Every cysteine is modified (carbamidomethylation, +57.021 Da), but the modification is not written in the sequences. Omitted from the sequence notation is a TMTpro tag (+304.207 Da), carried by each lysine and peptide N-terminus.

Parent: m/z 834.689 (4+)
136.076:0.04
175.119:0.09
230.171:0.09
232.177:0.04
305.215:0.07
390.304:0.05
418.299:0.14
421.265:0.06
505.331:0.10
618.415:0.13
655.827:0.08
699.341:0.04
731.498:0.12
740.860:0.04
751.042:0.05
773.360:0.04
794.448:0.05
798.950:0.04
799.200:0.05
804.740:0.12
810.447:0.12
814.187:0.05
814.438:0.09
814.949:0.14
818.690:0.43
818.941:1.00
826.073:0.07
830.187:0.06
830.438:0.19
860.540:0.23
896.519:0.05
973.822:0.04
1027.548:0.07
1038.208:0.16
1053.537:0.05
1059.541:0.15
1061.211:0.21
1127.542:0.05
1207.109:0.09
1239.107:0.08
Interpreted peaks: 175.12 [y1 +R]; 421.27 [y4++ +AYK]; 655.83 [y7++ +PY[Phospho]E]; 699.34 [y8++ +S]; 826.07 [y15+++]; 418.30 [b1 +I]; 505.33 [b2 +S]; 618.42 [b3 +I]; 731.50 [b4 +L]; 860.54 [b5 +E]; 896.52 [b11++]; 1239.11 [b16-H2O++]; 390.30 [a1]; 818.69 [prec-CH4SO++++]; 830.19 [prec-H2O++++]; 830.44 [prec-NH3++++]; 136.08 [immonium Y]; 305.22 [whole tag]; 818.94 [prec-CH4SO++++ M+1]
Likeliest peptide: ISILEPETGKDM[Oxidation]SPY[Phospho]EAYKR
Confidence in the match: favoured, 80%
Runners-up: ISILEPETGKDM[Oxidation]SPYEAY[Phospho]KR (outside chance, 20%)
Too few site-determining ions to place the modification firmly.
Measured neutral mass: 3334.727 Da

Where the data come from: Organism of origin: Homo sapiens. Sample conditions: material: pancreatic cancer cells. Enzymatic digestion was performed using trypsin. Run on Orbitrap Exploris 480, fragmented with HCD.